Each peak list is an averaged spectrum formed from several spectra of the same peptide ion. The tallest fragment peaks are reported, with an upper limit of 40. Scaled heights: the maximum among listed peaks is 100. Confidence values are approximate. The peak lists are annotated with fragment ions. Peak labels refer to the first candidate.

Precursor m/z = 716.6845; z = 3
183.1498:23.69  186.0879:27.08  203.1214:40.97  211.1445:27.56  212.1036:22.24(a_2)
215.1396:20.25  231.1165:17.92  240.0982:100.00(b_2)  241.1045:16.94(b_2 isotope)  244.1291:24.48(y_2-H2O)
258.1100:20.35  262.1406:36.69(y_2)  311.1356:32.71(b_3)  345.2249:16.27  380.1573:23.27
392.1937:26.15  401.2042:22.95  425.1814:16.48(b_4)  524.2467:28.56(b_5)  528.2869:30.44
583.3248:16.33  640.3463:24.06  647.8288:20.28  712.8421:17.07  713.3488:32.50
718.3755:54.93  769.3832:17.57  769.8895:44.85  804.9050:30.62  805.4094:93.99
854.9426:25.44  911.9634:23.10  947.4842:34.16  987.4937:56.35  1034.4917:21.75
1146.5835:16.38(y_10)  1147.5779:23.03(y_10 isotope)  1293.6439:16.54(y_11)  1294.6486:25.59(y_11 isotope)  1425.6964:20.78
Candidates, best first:
#1 E(-18.01)QANVALM(+15.99)FLTGRDNEVDK (high)
Explained intensity: 30%; Backbone bonds with an ion: 7 of 18

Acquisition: The sample comes from Escherichia coli. The technique used to fragment the peptides was HCD.